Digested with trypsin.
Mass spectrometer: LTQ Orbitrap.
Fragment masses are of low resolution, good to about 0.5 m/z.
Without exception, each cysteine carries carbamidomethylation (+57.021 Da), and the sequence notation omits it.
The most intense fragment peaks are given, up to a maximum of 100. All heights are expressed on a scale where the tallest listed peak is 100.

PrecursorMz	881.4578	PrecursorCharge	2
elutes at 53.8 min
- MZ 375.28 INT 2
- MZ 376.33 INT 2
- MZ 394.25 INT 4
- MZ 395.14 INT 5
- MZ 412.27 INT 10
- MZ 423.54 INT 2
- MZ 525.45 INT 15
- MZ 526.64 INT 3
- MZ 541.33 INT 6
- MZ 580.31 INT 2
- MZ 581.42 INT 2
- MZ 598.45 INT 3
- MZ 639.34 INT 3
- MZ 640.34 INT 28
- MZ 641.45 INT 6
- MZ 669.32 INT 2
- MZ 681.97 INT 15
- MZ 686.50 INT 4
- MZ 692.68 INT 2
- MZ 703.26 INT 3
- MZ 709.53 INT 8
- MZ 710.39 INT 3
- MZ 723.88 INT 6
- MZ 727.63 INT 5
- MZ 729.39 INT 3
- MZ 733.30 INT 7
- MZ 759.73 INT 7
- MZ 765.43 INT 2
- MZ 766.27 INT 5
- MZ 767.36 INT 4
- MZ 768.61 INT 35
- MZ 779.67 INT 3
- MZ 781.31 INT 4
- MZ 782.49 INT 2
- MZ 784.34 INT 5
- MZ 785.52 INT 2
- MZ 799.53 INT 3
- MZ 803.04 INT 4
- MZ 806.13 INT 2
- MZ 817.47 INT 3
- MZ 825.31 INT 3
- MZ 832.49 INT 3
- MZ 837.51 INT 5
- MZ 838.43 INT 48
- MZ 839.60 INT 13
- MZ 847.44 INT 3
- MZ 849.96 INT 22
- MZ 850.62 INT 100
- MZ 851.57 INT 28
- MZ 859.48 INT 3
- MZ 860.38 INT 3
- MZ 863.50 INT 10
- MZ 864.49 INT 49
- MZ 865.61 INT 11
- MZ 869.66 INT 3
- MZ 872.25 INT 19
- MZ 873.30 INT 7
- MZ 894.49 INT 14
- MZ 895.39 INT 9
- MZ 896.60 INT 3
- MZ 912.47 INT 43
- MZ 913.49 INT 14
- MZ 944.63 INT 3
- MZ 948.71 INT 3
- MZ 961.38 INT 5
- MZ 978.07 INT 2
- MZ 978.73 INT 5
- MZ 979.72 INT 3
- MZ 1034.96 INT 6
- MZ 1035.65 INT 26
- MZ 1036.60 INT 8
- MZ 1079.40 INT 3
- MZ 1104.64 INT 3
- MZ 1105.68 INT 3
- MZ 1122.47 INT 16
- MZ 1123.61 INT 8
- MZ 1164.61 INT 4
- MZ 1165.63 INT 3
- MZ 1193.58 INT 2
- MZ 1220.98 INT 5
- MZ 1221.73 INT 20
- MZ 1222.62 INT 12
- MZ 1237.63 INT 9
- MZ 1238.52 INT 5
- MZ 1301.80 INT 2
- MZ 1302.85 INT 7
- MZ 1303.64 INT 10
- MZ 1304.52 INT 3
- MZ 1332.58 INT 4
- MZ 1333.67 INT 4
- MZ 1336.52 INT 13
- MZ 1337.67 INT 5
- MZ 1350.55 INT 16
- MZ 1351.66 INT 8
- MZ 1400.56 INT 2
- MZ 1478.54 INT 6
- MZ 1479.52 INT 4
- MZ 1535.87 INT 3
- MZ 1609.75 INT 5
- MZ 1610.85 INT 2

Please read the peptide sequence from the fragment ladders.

In neutral form, the 2+ precursor at m/z 881.4578 has a mass of 1760.901 Da.

Here is the y series, read from the C-terminus and starting from water plus a proton (19.018):
y ion 412.27: +393.25 = an unassigned stretch
y ion 525.45: +113.18 = L/I
y ion 640.34: +114.89 = D
y ion 850.62: +210.28 = a gap consistent with L/I + P
y ion 1035.65: +185.03 = a gap consistent with A + N, or G + K/Q
y ion 1164.61: +128.96 = E
y ion 1221.73: +57.12 = G
y ion 1336.52: +114.79 = D
y ion 1535.87: +199.35 = a gap consistent with A + K/Q
Last y ion to MH+: 226.04 = a gap consistent with E + P, or L/I + L/I

Stepping through the b ions from the N-terminus, beginning from a proton (1.007):
b ion 541.33: +540.32 = an unassigned stretch
b ion 598.45: +57.12 = G
b ion 784.34: +185.89 = a gap consistent with W, or A + D, or E + G, or S + V
b ion 912.47: +128.13 = K/Q
b ion 1122.47: +210.00 = a gap consistent with L/I + P
b ion 1237.63: +115.16 = D
b ion 1350.55: +112.92 = L/I
b ion 1609.75: +259.20 = a gap consistent with C(+57.02) + V, or K/Q + M
Difference between MH+ less water and the last b ion: 134.15 = an unassigned stretch

Given the precursor mass, the b ion at 784.34 and the y ion at 1035.65 break bonds that are 57.07 apart: G

So far the sequence reads [226.04][199.35]DGEG(K/Q)[210.00]DL[259.20][134.15], with masses in place of the unread parts. I and L are not distinguished.

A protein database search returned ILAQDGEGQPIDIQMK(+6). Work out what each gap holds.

IL weighs 226.168, for the gap of 226.04.
AQ weighs 199.096, for the gap of 199.35.
PI weighs 210.137, for the gap of 210.00.
QM weighs 259.099, for the gap of 259.20.
K(+6) weighs 134.115, for the gap of 134.15.
The whole peptide comes to 1760.907 Da, against 1760.901 measured.

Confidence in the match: 0.99
Peak labels:
y3-H2O 394.25
y3-NH3 395.14
y3 412.27
y4 525.45
y4 isotope 526.64
b5 541.33
b6-H2O 580.31
b6 598.45
y5 640.34
y5 isotope 641.45
b7-H2O 709.53
y14++ 768.61
b8 784.34
b8 isotope 785.52
y7-H2O 832.49
y7 850.62
y7 isotope 851.57
parent-H2O++ 872.25
b9-H2O 894.49
b9-H2O isotope 895.39
b9 912.47
b9 isotope 913.49
y9 1035.65
y9 isotope 1036.60
b11-H2O 1104.64
b11 1122.47
b11 isotope 1123.61
y10 1164.61
y10 isotope 1165.63
y11 1221.73
y11 isotope 1222.62
b12 1237.63
b12 isotope 1238.52
y12 1336.52
y12 isotope 1337.67
b13 1350.55
b13 isotope 1351.66
y14 1535.87
b15 1609.75
b15 isotope 1610.85